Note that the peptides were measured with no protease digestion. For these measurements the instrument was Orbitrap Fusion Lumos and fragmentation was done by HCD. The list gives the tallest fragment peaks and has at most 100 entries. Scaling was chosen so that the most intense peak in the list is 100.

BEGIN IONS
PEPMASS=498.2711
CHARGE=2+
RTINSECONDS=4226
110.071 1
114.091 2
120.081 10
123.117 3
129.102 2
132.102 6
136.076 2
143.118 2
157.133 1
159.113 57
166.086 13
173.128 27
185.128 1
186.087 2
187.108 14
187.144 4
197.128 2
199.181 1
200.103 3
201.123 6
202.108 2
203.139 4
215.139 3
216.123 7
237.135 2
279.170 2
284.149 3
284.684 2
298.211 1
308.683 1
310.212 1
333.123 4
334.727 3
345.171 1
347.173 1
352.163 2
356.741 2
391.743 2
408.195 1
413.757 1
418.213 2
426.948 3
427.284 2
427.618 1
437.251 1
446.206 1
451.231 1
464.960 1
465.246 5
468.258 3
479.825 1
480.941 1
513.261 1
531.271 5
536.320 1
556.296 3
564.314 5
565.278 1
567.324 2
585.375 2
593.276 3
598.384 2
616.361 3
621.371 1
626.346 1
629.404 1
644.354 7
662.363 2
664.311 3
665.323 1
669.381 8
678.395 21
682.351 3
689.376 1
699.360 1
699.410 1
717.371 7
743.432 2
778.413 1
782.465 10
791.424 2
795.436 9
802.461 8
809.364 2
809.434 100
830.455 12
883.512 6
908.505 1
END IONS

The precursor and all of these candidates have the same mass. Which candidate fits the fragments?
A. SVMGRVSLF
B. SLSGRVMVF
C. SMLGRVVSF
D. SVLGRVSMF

A

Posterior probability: 0.99
Peak annotations: 809.43 -> y7, 159.11 -> a2, 173.13 -> internal SL-CO, 678.40 -> y6, 187.11 -> b2, 166.09 -> y1, 830.46 -> b8, 120.08 -> immonium F, 802.46 -> a8, 717.37 -> b7, 201.12 -> internal SL, 531.27 -> b5, 791.42 -> y7-H2O, 279.17 -> y2, 689.38 -> a7, 699.36 -> b7-H2O, 621.37 -> y5, 345.17 -> internal MGR, 908.51 -> y8, 513.26 -> b5-H2O